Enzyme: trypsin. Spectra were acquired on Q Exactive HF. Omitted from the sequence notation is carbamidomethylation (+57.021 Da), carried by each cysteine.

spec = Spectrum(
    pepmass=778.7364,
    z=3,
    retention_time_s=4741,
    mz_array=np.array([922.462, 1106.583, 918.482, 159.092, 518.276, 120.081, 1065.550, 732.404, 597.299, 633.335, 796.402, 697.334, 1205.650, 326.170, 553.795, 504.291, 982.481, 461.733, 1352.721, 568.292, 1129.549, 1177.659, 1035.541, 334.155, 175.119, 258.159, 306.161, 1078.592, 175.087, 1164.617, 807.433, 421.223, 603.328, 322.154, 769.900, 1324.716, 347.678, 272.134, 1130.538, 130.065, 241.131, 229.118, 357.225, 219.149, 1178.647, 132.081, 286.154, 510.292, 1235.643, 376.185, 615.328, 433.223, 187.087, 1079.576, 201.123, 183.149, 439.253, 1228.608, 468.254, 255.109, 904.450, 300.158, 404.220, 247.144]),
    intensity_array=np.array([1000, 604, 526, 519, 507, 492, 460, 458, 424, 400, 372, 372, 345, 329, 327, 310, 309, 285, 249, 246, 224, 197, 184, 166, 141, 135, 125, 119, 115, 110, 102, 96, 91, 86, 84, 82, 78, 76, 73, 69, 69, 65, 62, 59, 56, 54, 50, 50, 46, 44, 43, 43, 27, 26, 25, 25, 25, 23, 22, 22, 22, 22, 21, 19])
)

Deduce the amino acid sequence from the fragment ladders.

Precursor (3+) at m/z 778.7364: neutral mass 2333.187 Da.

The y ladder begins at 19.018 (water plus a proton) and is read from the C-terminus:
y1 175.119: +156.101 = R
y2 322.154: +147.035 = M(+15.99)
y3 421.223: +99.069 = V
y4 568.292: +147.069 = F
y5 697.334: +129.042 = E
y6 796.402: +99.068 = V
y7 982.481: +186.079 = W
y8 1129.549: +147.068 = F
y9 1228.608: +99.059 = V
Mass difference, last y ion to MH+: 1105.59 = a gap (residues unknown)

With a proton (1.007) as the starting point, the b ladder from the N-terminus reads:
b2 272.134: +271.127 = a gap, perhaps D + R
b4 468.254: +196.120 = a gap, perhaps P + V
b5 597.299: +129.045 = E
b7 807.433: +210.134 = a gap, perhaps L/I + P
b8 922.462: +115.029 = D
b9 1035.541: +113.079 = L/I
b10 1106.583: +71.042 = A
b11 1205.650: +99.067 = V
b12 1352.721: +147.071 = F

What the steps support is [gap 271.127][gap 196.120]E[gap 210.134]DLAVFWVEFVM[+15.9949]R; they leave the rest open. L is written for L/I.

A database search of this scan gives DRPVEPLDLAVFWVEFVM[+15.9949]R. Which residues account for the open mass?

DR weighs 271.128, for the gap of 271.127.
PV weighs 196.121, for the gap of 196.120.
PL weighs 210.137, for the gap of 210.134.
Calculated mass 2333.188 Da; observed 2333.187 Da.

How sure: 0.99
Marked peaks: imm(F) at 120.081 | imm(W) at 159.092 | y1 at 175.119 | int VE-CO at 201.123 | int VF-CO at 219.149 | int VE at 229.118 | int VF at 247.144 | b2-NH3 at 255.109 | int WV-CO at 258.159 | b2 at 272.134 | int WV at 286.154 | int FW-CO at 306.161 | y2 at 322.154 | int PVE at 326.170 | int FW at 334.155 | b6++ at 347.678 | y3-CH4SO at 357.225 | int VEF at 376.185 | b7++ at 404.220 | y3 at 421.223 | int VFW at 433.223 | int VEPL at 439.253 | b8++ at 461.733 | b4 at 468.254 | y4-CH4SO at 504.291 | int PLDLA at 510.292 | b9++ at 518.276 | b10++ at 553.795 | y4 at 568.292 | b5 at 597.299 | b11++ at 603.328 | y5-CH4SO at 633.335 | y5 at 697.334 | y6-CH4SO at 732.404 | b13++ at 769.900 | y6 at 796.402 | b7 at 807.433 | b8-H2O at 904.450 | y7-CH4SO at 918.482 | b8 at 922.462 | y7 at 982.481 | b9 at 1035.541 | y8-CH4SO at 1065.550 | a10 at 1078.592 | b10 at 1106.583 | y8 at 1129.549 | y9-CH4SO at 1164.617 | a11 at 1177.659 | b11 at 1205.650 | y9 at 1228.608 | a12 at 1324.716 | b12 at 1352.721